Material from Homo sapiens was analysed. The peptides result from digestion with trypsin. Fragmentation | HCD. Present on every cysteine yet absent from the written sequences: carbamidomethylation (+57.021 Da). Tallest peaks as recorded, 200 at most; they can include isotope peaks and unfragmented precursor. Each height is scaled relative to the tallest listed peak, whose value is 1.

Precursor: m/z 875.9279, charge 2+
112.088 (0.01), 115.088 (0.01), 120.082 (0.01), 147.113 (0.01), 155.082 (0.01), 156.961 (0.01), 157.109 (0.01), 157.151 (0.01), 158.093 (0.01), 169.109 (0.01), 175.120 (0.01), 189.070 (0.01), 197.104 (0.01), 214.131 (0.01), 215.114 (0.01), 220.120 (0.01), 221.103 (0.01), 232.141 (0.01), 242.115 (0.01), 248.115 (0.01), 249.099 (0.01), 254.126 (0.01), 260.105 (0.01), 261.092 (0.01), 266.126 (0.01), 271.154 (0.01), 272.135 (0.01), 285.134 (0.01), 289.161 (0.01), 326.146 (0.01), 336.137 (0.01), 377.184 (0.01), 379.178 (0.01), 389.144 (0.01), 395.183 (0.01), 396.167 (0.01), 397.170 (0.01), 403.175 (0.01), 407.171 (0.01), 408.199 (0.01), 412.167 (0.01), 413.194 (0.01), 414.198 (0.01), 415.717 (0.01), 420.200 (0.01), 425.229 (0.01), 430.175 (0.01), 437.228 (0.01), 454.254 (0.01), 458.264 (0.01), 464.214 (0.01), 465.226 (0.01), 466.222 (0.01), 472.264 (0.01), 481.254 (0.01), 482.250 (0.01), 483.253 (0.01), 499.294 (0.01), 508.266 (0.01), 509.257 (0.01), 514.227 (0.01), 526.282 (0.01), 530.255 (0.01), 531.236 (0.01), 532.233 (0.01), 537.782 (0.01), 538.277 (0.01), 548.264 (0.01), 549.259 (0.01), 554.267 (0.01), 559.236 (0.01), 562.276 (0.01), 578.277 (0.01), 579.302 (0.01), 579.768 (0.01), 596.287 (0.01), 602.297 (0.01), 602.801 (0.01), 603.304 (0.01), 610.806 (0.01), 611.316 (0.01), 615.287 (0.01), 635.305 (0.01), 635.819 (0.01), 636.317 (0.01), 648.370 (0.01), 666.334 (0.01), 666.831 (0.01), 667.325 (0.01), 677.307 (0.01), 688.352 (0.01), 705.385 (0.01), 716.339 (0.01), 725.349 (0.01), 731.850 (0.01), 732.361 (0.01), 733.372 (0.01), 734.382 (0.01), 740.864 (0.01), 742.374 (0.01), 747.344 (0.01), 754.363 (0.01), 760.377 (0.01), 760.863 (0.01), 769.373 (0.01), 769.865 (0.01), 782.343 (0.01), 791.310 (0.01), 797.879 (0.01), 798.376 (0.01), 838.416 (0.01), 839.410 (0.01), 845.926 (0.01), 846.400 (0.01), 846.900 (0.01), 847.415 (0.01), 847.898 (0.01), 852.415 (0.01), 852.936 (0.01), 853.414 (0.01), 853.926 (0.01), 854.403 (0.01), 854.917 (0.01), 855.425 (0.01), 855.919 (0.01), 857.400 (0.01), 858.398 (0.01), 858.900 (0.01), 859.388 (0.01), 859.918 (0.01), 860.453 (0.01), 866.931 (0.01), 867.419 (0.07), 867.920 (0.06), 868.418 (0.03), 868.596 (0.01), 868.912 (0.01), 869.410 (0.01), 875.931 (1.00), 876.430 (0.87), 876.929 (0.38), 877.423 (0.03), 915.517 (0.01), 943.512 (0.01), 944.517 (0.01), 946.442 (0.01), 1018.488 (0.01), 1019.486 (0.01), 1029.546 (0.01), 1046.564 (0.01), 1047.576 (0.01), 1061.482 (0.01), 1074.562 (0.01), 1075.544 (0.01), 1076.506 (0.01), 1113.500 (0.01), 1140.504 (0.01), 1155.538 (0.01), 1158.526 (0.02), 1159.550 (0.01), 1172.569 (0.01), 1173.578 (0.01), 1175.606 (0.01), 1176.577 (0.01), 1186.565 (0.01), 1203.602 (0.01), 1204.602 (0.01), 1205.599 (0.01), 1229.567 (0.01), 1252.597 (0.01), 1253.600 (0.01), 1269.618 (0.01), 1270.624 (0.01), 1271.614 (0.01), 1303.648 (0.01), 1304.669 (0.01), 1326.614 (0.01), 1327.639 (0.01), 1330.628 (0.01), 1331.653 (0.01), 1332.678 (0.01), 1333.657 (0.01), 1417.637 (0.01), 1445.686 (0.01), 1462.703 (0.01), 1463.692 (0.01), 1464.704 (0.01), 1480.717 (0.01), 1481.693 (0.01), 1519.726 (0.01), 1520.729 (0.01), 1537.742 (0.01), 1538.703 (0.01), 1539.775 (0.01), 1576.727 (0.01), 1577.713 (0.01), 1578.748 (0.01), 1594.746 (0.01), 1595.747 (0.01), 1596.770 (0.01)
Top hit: RGGPGGPPGPLMEQMGGR - 99%
Modifications: none | Chemical formula: C72H119N25O22S2 | Theoretical neutral mass: 1749.8403 Da | Protein match: RNA-binding protein EWS (EWSR1, Q01844) | Order taken from the database: P4-G5, P8-G9
Fragment assignments: prec++ at 875.93, prec++ isotope at 876.43, prec++ 2nd isotope at 876.93, prec-NH3++ at 867.42, prec-NH3++ isotope at 867.92, prec-NH3++ 2nd isotope at 868.42, y(5) at 548.26, b(13) at 1203.60, b(6) at 482.25, prec-H2O++ at 866.93, y(17) at 1594.75, b(13) isotope at 1204.60, y(17) isotope at 1595.75, b(9) at 733.37, y(1) at 175.12, y(12) at 1269.62, b(11) at 943.51, b(12) at 1074.56, y(1)-H2O at 157.11, b(14) at 1331.65, prec-NH3++ 3rd isotope at 868.91, y(12) isotope at 1270.62, a(13) at 1175.61, b(17) at 1576.73, y(4)-NH3 at 403.18, y(12)++ at 635.31, y(1)-NH3 at 158.09, b(14)++ at 666.33, y(3)-NH3 at 272.14, y(5)-NH3 at 531.24, y(11) at 1172.57, y(9) at 1018.49, b(5) at 425.23, b(13)++ at 602.30, b(11) isotope at 944.52, b(15) at 1462.70, y(16) at 1537.74, b(2) at 214.13, b(7) at 579.30, b(11)++ at 472.26, b(6)-NH3 at 465.23, y(12)-NH3 at 1252.60, y(4) at 420.20, Imm-R-NH3 at 112.09, b(3) at 271.15, b(13)-NH3 at 1186.57, y(3) at 289.16, y(13) at 1326.61, a(6) at 454.25, a(12) at 1046.56, b(9) isotope at 734.38, b(12)++ at 537.78, b(13) 2nd isotope at 1205.60, b(2)-NH3 at 197.10, y(11) isotope at 1173.58, b(13)++ isotope at 602.80, b(6) isotope at 483.25, b(10)++ at 415.72, a(11) at 915.52, y(11)-NH3++ at 578.28, y(15) at 1480.72, y(12)-NH3 isotope at 1253.60, b(14)++ isotope at 666.83, y(17)++ isotope at 798.38, y(6) at 677.31, internal MG at 189.07, y(16)-NH3 at 1520.73, y(2)-NH3 at 215.11, b(16) at 1519.73, y(17)++ at 797.88, b(15)++ at 731.85, y(11)-NH3 at 1155.54, a(12) isotope at 1047.58, internal GP at 155.08, y(15)++ at 740.86, y(2) at 232.14, internal QM at 260.11, y(9) isotope at 1019.49, y(16)-NH3++ at 760.86, b(3)-NH3 at 254.13, b(7)-NH3 at 562.28, b(16)++ at 760.38, b(15)-NH3 at 1445.69, b(13)++ 2nd isotope at 603.30, b(5)-NH3 at 408.20, b(9)-NH3 at 716.34, a(9) at 705.39, y(7)-NH3 at 791.31, internal ME at 261.09, y(16)++ at 769.37